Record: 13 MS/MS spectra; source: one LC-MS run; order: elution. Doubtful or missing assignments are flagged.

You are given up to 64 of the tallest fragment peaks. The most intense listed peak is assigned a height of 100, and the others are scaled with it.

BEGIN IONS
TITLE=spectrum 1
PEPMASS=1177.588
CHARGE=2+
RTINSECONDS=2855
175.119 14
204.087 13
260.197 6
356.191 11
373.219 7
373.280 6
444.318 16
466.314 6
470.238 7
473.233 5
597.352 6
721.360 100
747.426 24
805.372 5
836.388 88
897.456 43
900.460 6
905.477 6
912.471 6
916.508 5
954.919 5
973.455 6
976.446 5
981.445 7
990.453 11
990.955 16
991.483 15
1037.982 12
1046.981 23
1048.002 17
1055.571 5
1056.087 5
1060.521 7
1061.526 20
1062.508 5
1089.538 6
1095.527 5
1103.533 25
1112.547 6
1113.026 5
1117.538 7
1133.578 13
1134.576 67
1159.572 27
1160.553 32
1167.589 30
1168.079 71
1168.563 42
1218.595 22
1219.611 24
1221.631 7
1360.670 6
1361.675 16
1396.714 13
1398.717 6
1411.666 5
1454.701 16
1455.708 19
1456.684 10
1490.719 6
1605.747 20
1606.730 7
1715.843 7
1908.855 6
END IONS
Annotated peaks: 260.197 -> y2+, 373.280 -> y3+, 444.318 -> y4+, 747.426 -> y7+, 991.483 -> y9+, 1454.701 -> y13+, 466.314 -> b4+, 597.352 -> b5+, 897.456 -> b8+, 1060.521 -> b9+, 1117.538 -> b10+, 1360.670 -> b12+, 981.445 -> b18-NH3++, 1037.982 -> b19-NH3++, 1061.526 -> b9+ isotope, 1361.675 -> b12+ isotope, 1455.708 -> y13+ isotope
Plausible peptides:
1. RPIVMNADYGKDEDSSEALLK as its M+3 isotope (99%)
Modified residues: none
Elemental formula: C100H163N27O36S
Cleavages seen: 10 of 20
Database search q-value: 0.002

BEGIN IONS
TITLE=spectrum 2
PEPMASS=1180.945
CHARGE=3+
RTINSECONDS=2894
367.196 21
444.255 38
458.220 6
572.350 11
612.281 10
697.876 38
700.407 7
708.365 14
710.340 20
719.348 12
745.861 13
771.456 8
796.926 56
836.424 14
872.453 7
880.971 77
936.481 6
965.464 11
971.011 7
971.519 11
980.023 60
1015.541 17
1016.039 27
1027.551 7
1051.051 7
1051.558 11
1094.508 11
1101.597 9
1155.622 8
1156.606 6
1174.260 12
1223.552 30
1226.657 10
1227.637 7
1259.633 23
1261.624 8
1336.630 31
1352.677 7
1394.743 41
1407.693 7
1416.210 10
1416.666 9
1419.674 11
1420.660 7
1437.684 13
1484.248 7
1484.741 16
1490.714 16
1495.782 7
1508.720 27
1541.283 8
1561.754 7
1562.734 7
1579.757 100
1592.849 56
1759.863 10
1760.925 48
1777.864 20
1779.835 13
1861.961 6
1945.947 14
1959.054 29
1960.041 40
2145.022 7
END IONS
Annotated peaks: 444.255 -> y4+, 572.350 -> y5+, 700.407 -> y6+, 1027.551 -> y9+, 1155.622 -> y10+, 1226.657 -> y11+, 1394.743 -> y13+, 697.876 -> y13++, 1495.782 -> y14+, 1592.849 -> y15+, 796.926 -> y15++, 1760.925 -> y17+, 880.971 -> y17++, 1861.961 -> y18+, 1959.054 -> y19+, 980.023 -> y19++, 1015.541 -> y20++, 1051.051 -> y21++, 1484.248 -> y28++, 458.220 -> b5+, 708.365 -> b7+, 836.424 -> b8+, 965.464 -> b9+, 1094.508 -> b10+, 1223.552 -> b11+, 612.281 -> b11++, 1336.630 -> b12+, 1437.684 -> b13+, 719.348 -> b13++, 1508.720 -> b14+, 1579.757 -> b15+, 1777.864 -> b17+, 1945.947 -> b19+, 872.453 -> y17-NH3++, 971.011 -> y19-H2O++, 971.519 -> y19-NH3++, 1420.660 -> b13-NH3+, 710.340 -> b13-H2O++, 1490.714 -> b14-H2O+, 745.861 -> b14-H2O++, 1561.754 -> b15-H2O+, 1562.734 -> b15-NH3+, 1759.863 -> b17-H2O+, 1174.260 -> p-NH3+++, 367.196 -> internal-APTP, 1016.039 -> y20++ isotope, 1051.558 -> y21++ isotope, 1484.741 -> y28++ isotope, 1960.041 -> y19+ isotope
Plausible peptides:
1. SVEAALHQEEEITAAPTPAPTPAAQQQAQKPTAR as its M+3 isotope (99%)
Modified residues: none
Elemental formula: C151H245N45O53
Cleavages seen: 22 of 33
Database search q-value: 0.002

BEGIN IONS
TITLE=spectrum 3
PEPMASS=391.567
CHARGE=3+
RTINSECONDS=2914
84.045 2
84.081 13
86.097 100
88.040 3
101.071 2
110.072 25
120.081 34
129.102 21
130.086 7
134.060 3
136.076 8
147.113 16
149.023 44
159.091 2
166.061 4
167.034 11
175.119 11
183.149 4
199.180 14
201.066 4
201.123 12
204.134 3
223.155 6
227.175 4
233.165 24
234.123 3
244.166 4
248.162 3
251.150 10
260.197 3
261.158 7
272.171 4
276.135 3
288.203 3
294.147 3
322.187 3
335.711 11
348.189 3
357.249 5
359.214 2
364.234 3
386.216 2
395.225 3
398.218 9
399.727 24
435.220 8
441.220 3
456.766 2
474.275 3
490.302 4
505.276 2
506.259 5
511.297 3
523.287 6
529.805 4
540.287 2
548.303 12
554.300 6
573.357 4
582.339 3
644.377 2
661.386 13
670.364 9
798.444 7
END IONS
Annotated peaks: 147.113 -> y1+, 204.134 -> y2+, 348.189 -> y4+, 435.220 -> y5+, 548.303 -> y6+, 661.386 -> y7+, 798.444 -> y8+, 399.727 -> y8++, 529.805 -> y10++, 261.158 -> b2+, 511.297 -> b4+, 129.102 -> y1-H2O+, 130.086 -> y1-NH3+, 322.187 -> y7-H2O++, 233.165 -> a2+, 199.180 -> internal-II-CO, 201.123 -> internal-IS, 223.155 -> internal-IH-CO, 227.175 -> internal-II, 251.150 -> internal-IH, 364.234 -> internal-IHI, 398.218 -> internal-FIH, 84.081 -> imm K-NH3, 86.097 -> imm L/I, 110.072 -> imm H, 120.081 -> imm F
Plausible peptides:
1. IFIHIISSGGK as its M+1 isotope (99%)
Modified residues: none
Elemental formula: C55H90N14O14
Cleavages seen: 9 of 10
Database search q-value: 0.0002

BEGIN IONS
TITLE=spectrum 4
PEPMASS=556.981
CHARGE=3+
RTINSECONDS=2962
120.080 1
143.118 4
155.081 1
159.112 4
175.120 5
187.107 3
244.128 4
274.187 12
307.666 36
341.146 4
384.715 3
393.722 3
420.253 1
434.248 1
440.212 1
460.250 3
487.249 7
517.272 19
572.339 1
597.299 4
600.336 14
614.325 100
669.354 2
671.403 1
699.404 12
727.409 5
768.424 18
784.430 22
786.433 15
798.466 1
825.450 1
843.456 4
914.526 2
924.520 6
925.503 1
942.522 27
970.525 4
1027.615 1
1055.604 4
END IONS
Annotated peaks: 175.120 -> y1+, 274.187 -> y2+, 460.250 -> y4+, 517.272 -> y5+, 614.325 -> y6+, 307.666 -> y6++, 727.409 -> y7+, 784.430 -> y8+, 970.525 -> y10+, 487.249 -> b5+, 244.128 -> b5++, 600.336 -> b6+, 699.404 -> b7+, 786.433 -> b8+, 393.722 -> b8++, 942.522 -> b10+, 1055.604 -> b11+, 597.299 -> y6-NH3+, 669.354 -> y14-NH3++, 155.081 -> b2-H2O+, 768.424 -> b8-H2O+, 384.715 -> b8-H2O++, 434.248 -> b9-H2O++, 924.520 -> b10-H2O+, 925.503 -> b10-NH3+, 572.339 -> a6+, 671.403 -> a7+, 914.526 -> a10+, 1027.615 -> a11+, 159.112 -> internal-VS-CO, 187.107 -> internal-VS, 341.146 -> internal-PGGE, 440.212 -> internal-PGGEV
Plausible peptides:
1. ATK(me)GDIVSVGLPGGEVR (45%)
2. ATKGD(me)IVSVGLPGGEVR (35%)
The fragments leave the site open.

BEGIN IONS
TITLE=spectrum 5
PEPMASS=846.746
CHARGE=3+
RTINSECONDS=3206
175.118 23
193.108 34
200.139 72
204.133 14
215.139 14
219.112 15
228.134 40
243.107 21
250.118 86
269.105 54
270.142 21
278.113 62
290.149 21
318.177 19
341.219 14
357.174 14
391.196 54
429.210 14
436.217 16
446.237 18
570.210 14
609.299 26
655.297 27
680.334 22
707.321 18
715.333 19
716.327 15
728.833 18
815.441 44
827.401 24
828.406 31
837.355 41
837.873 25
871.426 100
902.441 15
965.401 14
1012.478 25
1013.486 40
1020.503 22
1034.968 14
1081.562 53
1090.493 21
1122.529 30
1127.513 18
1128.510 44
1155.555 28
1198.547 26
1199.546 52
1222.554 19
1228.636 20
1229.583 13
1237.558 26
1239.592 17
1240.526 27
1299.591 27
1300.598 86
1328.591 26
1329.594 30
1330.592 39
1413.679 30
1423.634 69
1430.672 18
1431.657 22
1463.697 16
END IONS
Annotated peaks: 175.118 -> y1+, 871.426 -> y7+, 436.217 -> y7++, 1081.562 -> y9+, 1228.636 -> y10+, 1430.672 -> y12+, 1034.968 -> y17++, 1155.555 -> y19++, 228.134 -> b2+, 341.219 -> b3+, 655.297 -> b11++, 728.833 -> b12++, 1413.679 -> y12-NH3+, 1090.493 -> b9-NH3+, 200.139 -> a2+, 357.174 -> internal-EQV
Plausible peptides:
1. NILQYNHSHSDFPLPNEQVER as its M+1 isotope (90%)
Modified residues: none
Elemental formula: C111H165N33O36
Cleavages seen: 8 of 20
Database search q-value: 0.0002

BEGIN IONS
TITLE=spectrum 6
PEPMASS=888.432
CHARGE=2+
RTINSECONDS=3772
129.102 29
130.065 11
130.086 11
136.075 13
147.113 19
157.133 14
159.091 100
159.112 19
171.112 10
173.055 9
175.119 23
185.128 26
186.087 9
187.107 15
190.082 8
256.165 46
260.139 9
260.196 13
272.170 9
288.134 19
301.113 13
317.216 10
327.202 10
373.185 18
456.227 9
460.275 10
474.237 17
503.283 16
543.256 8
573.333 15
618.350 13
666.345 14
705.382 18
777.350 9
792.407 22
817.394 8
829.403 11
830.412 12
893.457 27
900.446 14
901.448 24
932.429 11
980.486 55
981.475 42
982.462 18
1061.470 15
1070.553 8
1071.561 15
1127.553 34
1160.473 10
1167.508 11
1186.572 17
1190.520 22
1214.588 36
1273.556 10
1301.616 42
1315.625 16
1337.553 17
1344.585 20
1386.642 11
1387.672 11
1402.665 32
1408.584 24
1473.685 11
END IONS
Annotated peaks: 147.113 -> y1+, 260.196 -> y2+, 460.275 -> y4+, 705.382 -> y7+, 792.407 -> y8+, 893.457 -> y9+, 980.486 -> y10+, 1127.553 -> y11+, 1214.588 -> y12+, 1301.616 -> y13+, 1402.665 -> y14+, 187.107 -> b2+, 373.185 -> b3+, 474.237 -> b4+, 129.102 -> y1-H2O+, 130.086 -> y1-NH3+, 456.227 -> b4-H2O+, 543.256 -> b5-H2O+, 777.350 -> b7-H2O+, 159.112 -> a2+, 260.139 -> internal-WT-CO, 288.134 -> internal-WT, 159.091 -> imm W
Plausible peptides:
1. SVWTSSFSTSSGTAELK as its M+1 isotope (99%)
Modified residues: none
Elemental formula: C77H119N19O29
Cleavages seen: 12 of 16
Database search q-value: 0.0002

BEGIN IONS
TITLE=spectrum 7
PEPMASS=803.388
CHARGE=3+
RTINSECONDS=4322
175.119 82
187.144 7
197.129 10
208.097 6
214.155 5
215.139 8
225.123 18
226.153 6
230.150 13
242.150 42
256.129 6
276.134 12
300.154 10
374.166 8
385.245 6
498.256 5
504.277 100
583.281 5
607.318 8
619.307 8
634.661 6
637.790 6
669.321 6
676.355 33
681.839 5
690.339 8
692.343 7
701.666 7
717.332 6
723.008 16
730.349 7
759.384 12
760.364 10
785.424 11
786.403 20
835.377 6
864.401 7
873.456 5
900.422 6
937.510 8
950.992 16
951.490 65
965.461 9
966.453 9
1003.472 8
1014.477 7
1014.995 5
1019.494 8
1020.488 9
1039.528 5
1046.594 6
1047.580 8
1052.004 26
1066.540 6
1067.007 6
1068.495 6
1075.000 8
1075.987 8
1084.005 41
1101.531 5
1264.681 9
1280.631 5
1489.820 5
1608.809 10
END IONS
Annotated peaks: none
Plausible peptides: no reliable match

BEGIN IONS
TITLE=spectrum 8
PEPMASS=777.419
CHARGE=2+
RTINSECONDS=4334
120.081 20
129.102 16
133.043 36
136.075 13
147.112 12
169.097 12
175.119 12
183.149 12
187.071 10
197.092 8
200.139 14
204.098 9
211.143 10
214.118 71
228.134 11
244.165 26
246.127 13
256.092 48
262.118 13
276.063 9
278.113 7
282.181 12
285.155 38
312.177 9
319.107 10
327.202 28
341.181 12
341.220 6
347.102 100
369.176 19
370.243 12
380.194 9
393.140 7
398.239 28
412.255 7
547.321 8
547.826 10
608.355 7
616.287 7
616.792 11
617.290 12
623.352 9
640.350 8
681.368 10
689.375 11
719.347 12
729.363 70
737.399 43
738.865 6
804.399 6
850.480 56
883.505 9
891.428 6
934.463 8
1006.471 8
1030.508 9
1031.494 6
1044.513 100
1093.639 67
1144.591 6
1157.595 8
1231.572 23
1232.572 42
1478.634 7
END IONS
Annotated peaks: 147.112 -> y1+, 244.165 -> y2+, 623.352 -> y5+, 883.505 -> y7+, 1093.639 -> y9+, 547.321 -> y9++, 187.071 -> b2+, 347.102 -> b3+, 129.102 -> y1-H2O+, 319.107 -> a3+, 380.194 -> internal-LHE, 608.355 -> internal-PIFLH, 737.399 -> internal-PIFLHE, 120.081 -> imm F, 133.043 -> imm C(cam), 547.826 -> y9++ isotope
Plausible peptides:
1. ADC(cam)IPIFLHEIPK as its M+1 isotope (99%)
Modified residues: carbamidomethylation on C3
Elemental formula: C72H113N17O19S
Cleavages seen: 7 of 12
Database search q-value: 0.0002

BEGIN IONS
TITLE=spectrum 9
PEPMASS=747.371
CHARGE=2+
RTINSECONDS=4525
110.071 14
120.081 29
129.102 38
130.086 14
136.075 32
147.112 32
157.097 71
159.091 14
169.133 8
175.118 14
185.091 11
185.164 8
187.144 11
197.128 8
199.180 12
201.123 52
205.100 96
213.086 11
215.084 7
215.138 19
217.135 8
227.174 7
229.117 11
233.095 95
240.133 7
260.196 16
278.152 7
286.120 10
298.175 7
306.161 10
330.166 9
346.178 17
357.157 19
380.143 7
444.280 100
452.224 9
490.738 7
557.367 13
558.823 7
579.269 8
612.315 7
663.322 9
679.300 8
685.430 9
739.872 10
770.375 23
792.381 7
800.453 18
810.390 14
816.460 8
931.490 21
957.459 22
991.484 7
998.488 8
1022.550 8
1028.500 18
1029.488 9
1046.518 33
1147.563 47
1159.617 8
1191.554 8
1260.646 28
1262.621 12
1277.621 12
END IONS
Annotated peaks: 147.112 -> y1+, 260.196 -> y2+, 444.280 -> y4+, 557.367 -> y5+, 800.453 -> y7+, 931.490 -> y8+, 1046.518 -> y9+, 1147.563 -> y10+, 1260.646 -> y11+, 233.095 -> b2+, 346.178 -> b3+, 129.102 -> y1-H2O+, 130.086 -> y1-NH3+, 1028.500 -> y9-H2O+, 1029.488 -> y9-NH3+, 215.084 -> b2-H2O+, 205.100 -> a2+, 157.097 -> internal-PS-CO, 185.091 -> internal-PS, 187.144 -> internal-LT-CO, 197.128 -> internal-LT-H2O, 201.123 -> internal-SI, 215.138 -> internal-LT, 298.175 -> internal-LPS, 330.166 -> internal-LTD
Plausible peptides:
1. TMLTDMDQLPSIK as its M+1 isotope (99%)
Modified residues: none
Elemental formula: C63H109N15O22S2
Cleavages seen: 9 of 12
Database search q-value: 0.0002

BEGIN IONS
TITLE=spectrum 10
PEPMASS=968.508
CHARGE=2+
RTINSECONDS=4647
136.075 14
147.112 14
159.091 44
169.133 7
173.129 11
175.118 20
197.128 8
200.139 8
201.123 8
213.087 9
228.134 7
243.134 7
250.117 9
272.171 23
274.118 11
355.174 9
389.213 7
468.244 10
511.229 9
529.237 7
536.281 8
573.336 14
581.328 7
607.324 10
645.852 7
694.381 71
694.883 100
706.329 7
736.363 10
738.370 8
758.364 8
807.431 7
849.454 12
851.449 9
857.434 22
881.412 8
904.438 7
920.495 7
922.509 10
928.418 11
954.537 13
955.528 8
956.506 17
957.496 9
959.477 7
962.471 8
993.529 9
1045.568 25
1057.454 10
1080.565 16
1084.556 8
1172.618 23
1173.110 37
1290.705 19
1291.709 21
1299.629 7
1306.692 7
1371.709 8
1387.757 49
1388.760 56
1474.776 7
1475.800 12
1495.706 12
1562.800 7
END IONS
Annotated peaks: 147.112 -> y1+, 468.244 -> y4+, 581.328 -> y5+, 851.449 -> y8+, 993.529 -> y10+, 1080.565 -> y11+, 1290.705 -> y13+, 645.852 -> y13++, 1387.757 -> y14+, 694.381 -> y14++, 1474.776 -> y15+, 355.174 -> b3-H2O+, 529.237 -> b5-H2O+, 136.075 -> imm Y, 159.091 -> imm W, 694.883 -> y14++ isotope, 1291.709 -> y13+ isotope, 1388.760 -> y14+ isotope
Plausible peptides:
1. VSWSSPPLSAANGVITGYK as its M+2 isotope (99%)
Modified residues: none
Elemental formula: C88H136N22O27
Cleavages seen: 9 of 18
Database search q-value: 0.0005

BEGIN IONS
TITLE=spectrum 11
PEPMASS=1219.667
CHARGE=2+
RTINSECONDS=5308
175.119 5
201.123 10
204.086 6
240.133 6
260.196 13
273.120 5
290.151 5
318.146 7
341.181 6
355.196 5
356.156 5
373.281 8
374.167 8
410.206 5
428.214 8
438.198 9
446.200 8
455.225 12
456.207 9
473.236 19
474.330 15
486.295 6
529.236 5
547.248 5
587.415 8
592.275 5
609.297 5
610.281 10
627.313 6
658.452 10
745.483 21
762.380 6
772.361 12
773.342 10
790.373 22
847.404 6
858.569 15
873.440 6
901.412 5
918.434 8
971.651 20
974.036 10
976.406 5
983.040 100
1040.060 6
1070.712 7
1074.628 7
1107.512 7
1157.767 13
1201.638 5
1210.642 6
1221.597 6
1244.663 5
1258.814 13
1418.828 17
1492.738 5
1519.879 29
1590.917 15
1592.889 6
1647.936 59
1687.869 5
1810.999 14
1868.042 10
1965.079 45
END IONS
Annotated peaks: 260.196 -> y2+, 373.281 -> y3+, 474.330 -> y4+, 587.415 -> y5+, 658.452 -> y6+, 745.483 -> y7+, 858.569 -> y8+, 971.651 -> y9+, 1070.712 -> y10+, 1157.767 -> y11+, 1258.814 -> y12+, 1418.828 -> y13+, 1519.879 -> y14+, 1590.917 -> y15+, 1647.936 -> y16+, 1810.999 -> y17+, 1868.042 -> y18+, 1965.079 -> y19+, 983.040 -> y19++, 1040.060 -> y20++, 201.123 -> b2+, 473.236 -> b5+, 627.313 -> b7+, 790.373 -> b8+, 847.404 -> b9+, 918.434 -> b10+, 974.036 -> y19-H2O++, 240.133 -> b3-H2O+, 341.181 -> b4-H2O+, 455.225 -> b5-H2O+, 456.207 -> b5-NH3+, 609.297 -> b7-H2O+, 610.281 -> b7-NH3+, 772.361 -> b8-H2O+, 773.342 -> b8-NH3+, 901.412 -> b10-NH3+, 762.380 -> a8+, 1210.642 -> p-NH3++, 273.120 -> internal-GTN, 318.146 -> internal-PGY, 374.167 -> internal-TGTN, 547.248 -> internal-PGYGAT
Plausible peptides:
1. VTGTNPGYGATC(cam)TSVLLSALTILK as its M+1 isotope (90%)
Modified residues: carbamidomethylation on C12
Elemental formula: C107H181N27O35S
Cleavages seen: 20 of 23
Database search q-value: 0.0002

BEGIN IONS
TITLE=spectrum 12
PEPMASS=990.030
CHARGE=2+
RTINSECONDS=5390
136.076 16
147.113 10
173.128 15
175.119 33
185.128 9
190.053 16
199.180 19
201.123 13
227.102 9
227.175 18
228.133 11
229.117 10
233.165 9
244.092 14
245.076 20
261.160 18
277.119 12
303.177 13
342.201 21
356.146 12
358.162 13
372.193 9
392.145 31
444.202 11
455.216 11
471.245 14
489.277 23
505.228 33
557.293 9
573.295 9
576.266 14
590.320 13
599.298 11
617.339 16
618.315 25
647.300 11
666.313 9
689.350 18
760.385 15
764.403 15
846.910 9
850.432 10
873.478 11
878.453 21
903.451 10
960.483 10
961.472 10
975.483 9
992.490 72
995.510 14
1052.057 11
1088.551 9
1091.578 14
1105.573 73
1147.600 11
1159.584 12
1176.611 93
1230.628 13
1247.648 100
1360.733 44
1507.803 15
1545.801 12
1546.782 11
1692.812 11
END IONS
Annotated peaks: 175.119 -> y1+, 303.177 -> y2+, 489.277 -> y4+, 617.339 -> y5+, 764.403 -> y6+, 878.453 -> y7+, 992.490 -> y8+, 1105.573 -> y9+, 1176.611 -> y10+, 1247.648 -> y11+, 1360.733 -> y12+, 1507.803 -> y13+, 227.175 -> b2+, 342.201 -> b3+, 471.245 -> b4+, 618.315 -> b5+, 873.478 -> b8+, 1088.551 -> y9-NH3+, 1159.584 -> y10-NH3+, 1230.628 -> y11-NH3+, 199.180 -> a2+, 590.320 -> a5+, 185.128 -> internal-LA, 201.123 -> internal-LD-CO, 228.133 -> internal-LN, 229.117 -> internal-LD, 233.165 -> internal-FL-CO, 245.076 -> internal-DE, 261.160 -> internal-FL, 277.119 -> internal-EF, 358.162 -> internal-LDE, 392.145 -> internal-DEF, 505.228 -> internal-LDEF
Plausible peptides:
1. LLDEFLAALNNFQSVQR as its M+1 isotope (99%)
Modified residues: none
Elemental formula: C89H140N24O27
Cleavages seen: 14 of 16
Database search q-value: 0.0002

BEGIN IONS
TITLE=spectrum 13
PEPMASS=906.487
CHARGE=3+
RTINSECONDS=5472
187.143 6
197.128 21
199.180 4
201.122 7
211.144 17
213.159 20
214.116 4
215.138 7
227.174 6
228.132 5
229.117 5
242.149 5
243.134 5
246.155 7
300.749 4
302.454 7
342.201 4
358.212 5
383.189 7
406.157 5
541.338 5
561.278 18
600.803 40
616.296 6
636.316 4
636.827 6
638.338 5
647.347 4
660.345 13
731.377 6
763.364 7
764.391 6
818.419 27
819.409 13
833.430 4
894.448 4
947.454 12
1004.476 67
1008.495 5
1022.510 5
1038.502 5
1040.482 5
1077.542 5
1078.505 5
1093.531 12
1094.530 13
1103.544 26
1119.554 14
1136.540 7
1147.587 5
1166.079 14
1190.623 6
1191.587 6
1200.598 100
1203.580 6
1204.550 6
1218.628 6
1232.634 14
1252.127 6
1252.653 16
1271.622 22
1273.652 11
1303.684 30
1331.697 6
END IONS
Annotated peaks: 246.155 -> y2+, 561.278 -> y4+, 660.345 -> y5+, 731.377 -> y6+, 818.419 -> y7+, 947.454 -> y8+, 1004.476 -> y9+, 1103.544 -> y10+, 1200.598 -> y11+, 600.803 -> y11++, 1271.622 -> y12+, 636.316 -> y12++, 1252.127 -> y22++, 213.159 -> b2+, 1218.628 -> b10+, 197.128 -> internal-VP, 199.180 -> internal-LL-CO, 201.122 -> internal-DL-CO, 211.144 -> internal-PI, 227.174 -> internal-LL, 229.117 -> internal-DL, 342.201 -> internal-DLL, 358.212 -> internal-PIF, 383.189 -> internal-PVGE, 406.157 -> internal-FEE, 616.296 -> internal-PIFEE, 763.364 -> internal-PIFEEF
Plausible peptides:
1. IVPIFEEFKDLLAPVGESAVWEAR as its M+2 isotope (99%)
Modified residues: none
Elemental formula: C128H195N29O36
Cleavages seen: 12 of 23
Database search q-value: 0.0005

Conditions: Organism of origin: Nasonia vitripennis. Proteomic profiling of heads, legs and testes of Nasonia vitripennis males across four successive pupal stages (white, red-eyed white, bicolor, black nymph), with a focus on testis differentiation. Each tissue and stage was sampled as three independent pools of 64 wasps. Digestion protease: trypsin. Mass spectrometer: Q Exactive HF.